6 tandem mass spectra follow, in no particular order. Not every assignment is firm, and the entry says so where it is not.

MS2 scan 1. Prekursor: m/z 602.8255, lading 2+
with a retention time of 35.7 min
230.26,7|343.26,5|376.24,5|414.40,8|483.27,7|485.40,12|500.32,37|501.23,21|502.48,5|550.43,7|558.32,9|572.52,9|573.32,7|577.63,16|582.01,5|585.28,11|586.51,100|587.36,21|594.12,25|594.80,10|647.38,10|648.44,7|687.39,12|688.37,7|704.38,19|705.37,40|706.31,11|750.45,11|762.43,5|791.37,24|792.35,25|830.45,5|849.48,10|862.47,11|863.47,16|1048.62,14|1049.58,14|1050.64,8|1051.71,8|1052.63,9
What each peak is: none
Leading candidate: no reliable match

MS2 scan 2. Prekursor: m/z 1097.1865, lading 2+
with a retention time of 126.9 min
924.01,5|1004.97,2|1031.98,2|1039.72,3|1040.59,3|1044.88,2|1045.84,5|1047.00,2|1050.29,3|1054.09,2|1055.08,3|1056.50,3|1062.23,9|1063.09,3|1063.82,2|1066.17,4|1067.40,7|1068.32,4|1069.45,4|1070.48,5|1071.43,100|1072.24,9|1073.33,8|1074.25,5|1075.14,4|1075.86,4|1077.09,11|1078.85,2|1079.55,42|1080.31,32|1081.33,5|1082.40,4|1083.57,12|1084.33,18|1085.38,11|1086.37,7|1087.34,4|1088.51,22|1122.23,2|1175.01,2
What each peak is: none
Leading candidate: none found

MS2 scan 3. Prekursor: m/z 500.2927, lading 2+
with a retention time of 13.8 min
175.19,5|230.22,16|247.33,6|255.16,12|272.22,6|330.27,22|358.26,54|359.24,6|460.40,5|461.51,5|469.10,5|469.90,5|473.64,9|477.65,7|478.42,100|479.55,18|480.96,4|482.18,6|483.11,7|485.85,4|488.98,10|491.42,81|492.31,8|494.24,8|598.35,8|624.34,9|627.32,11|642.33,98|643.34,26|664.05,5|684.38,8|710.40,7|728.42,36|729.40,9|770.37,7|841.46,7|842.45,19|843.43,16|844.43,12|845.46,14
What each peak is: 175.19 -> y1, 255.16 -> y2-NH3, 272.22 -> y2, 330.27 -> a1, 358.26 -> b1, 359.24 -> b1 isotope, 491.42 -> p-H2O 2+, 624.34 -> y6-H2O, 627.32 -> b4, 642.33 -> y6, 643.34 -> y6 isotope, 710.40 -> b5-H2O, 728.42 -> b5, 729.40 -> b5 isotope
Leading candidate: (tmt)-QPTATPR
Posterior probability: 60%

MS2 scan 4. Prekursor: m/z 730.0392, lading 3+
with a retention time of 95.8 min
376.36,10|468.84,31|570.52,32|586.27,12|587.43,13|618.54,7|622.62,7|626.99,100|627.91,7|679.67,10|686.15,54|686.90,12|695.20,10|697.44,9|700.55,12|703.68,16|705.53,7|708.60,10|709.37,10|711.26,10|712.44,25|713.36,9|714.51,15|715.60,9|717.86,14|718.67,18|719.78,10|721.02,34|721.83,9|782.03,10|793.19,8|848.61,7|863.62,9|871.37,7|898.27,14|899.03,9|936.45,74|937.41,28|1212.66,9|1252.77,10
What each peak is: none
Leading candidate: unidentified

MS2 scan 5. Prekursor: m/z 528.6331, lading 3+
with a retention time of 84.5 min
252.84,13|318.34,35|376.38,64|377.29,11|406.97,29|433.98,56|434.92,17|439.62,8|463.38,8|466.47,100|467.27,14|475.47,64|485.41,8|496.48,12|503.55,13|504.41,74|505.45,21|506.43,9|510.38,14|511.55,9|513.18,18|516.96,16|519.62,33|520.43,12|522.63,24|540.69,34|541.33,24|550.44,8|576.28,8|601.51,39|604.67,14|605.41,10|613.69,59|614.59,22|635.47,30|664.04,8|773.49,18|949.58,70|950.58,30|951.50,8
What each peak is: 252.84 -> y2 2+, 318.34 -> y3 2+, 376.38 -> y1, 377.29 -> y1 isotope, 439.62 -> b6 2+, 466.47 -> b7-H2O 2+, 475.47 -> b7 2+, 504.41 -> y2, 505.45 -> y2 isotope, 540.69 -> b8 2+, 605.41 -> b3, 635.47 -> y3, 949.58 -> b7, 950.58 -> b7 isotope
Leading candidate: (tmt)-YVLGDTAMQK(tmt)
Posterior probability: 55%

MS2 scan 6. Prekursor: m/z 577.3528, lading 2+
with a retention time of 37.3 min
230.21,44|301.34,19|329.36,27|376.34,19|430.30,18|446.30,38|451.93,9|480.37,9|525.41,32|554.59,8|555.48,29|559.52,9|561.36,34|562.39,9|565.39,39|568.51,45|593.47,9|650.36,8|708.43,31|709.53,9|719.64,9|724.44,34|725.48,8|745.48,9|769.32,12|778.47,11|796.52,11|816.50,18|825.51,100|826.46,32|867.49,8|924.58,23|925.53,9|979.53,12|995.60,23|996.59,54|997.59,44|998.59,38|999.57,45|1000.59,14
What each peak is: none
Leading candidate: unassigned

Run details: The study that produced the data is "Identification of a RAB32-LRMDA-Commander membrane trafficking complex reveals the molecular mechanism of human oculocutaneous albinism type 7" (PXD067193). The sample was prepared from Homo sapiens. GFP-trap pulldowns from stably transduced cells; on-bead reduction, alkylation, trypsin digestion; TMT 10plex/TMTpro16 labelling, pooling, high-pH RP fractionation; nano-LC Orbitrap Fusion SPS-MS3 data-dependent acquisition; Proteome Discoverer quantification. The sample: material: GFP-trap pulldown from cultured cells; treatment: GFP-trap pull-down; method: TMT 10plex, high-pH fractionated, SPS-MS3, Proteome Discoverer result file. Proteolytic enzyme: trypsin. Method used for fragmentation: CID. The fragment scans are low resolution (about ±0.5 m/z).